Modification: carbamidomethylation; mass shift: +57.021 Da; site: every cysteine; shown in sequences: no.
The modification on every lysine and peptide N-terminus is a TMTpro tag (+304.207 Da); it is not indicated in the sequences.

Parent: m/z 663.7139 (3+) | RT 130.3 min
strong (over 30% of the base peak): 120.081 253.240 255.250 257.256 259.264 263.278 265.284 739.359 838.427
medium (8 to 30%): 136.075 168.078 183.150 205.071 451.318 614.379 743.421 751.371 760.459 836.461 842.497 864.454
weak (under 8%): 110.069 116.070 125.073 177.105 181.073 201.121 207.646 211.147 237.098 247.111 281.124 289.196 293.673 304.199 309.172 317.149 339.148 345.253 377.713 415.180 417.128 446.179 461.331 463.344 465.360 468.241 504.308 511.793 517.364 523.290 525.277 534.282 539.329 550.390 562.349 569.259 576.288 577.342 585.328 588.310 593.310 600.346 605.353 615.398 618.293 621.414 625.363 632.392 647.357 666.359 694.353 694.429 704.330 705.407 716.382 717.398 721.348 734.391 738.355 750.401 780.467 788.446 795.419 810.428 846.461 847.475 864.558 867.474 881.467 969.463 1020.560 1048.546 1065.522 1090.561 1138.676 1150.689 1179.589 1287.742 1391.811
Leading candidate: MSTDVPLVVEYK (high)
Mods: only the fixed ones; Formula: C78[13C]14H151N15[15N]4O26S; Calculated monoisotopic mass: 1988.1149 Da; Error: +2.5 ppm; Explained intensity: 21%; Cleavages seen: 8 of 11; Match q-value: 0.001; From protein: Proliferating cell nuclear antigen (PCNA, P57761); Taxon: Cricetulus griseus; Measured neutral mass: 1988.120 Da; Order taken from the database: M1-S2, T3-D4, P6-L7
Labelled peaks: 739.359 is b4, 838.427 is b5, 743.421 is y3, 136.075 is imm. Y, 451.318 is y1, 842.497 is y4, 614.379 is y2, 1048.546 is b7, 810.428 is a5, 721.348 is b4-H2O, 523.290 is b2

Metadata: The material is from Cricetulus griseus. Cell pellets lysed in RIPA, reduced/alkylated, on-bead trypsin digestion (KingFisher), TMTpro 16plex labeling, mixed, high-pH reversed-phase fractionation; nanoLC on Aurora C18 column with timsTOF Pro in DDA-PASEF positive mode. Experimental condition: run type: fraction series; strain: CHO-K1 GS; material: cells; extract: tryptic peptides, high pH reversed-phase fraction; fraction: fraction 3. The enzyme used for digestion was trypsin. Which instrument? timsTOF Pro.